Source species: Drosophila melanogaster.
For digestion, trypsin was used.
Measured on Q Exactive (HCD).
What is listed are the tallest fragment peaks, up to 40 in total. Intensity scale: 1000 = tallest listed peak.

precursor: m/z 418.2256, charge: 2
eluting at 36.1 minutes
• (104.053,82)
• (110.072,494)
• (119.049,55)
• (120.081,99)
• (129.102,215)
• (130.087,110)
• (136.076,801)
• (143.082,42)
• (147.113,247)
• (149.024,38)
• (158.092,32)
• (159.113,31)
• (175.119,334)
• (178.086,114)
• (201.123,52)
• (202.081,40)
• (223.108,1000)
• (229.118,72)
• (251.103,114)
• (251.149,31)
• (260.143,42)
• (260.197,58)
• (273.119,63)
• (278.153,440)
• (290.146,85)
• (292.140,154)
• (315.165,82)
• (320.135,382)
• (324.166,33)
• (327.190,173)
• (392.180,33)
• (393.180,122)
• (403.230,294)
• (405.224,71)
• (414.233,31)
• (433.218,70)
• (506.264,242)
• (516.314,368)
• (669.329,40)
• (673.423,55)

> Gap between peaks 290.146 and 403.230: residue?
Observed 113.084, residue mass 113.084, matched to leucine or isoleucine (L/I).

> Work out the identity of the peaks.
175.119,y1 +R
290.146,y2 +D
403.230,y3 +L
516.314,y4 +L
327.190,y5²⁺ +H
320.135,b3 +(pyro)-QAH
433.218,b4 +L
158.092,y1-NH3
273.119,y2-NH3
292.140,a3
405.224,a4
110.072,immonium H

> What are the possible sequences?
  (pyro)-QAHLLDR | 99%